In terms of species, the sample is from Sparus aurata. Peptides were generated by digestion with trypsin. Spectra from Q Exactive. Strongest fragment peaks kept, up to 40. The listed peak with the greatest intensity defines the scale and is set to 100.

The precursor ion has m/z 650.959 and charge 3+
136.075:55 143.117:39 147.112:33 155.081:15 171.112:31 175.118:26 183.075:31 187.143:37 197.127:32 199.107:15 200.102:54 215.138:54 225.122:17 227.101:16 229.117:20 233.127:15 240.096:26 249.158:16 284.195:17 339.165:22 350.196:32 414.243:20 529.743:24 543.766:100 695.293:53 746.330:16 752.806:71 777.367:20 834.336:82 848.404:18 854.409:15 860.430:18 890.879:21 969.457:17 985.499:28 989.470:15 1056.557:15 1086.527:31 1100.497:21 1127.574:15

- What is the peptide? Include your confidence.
  GLLYDSEDEDDERPAAR
Confidence: confident, 99%

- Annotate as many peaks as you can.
  y1 (175.118), y4 (414.243), y6(2+) (350.196), y9(2+) (529.743), y12(2+) (695.293), y13(2+) (752.806), y14(2+) (834.336), y15(2+) (890.879), b2 (171.112), b3 (284.195), a2 (143.117), immonium Y (136.075)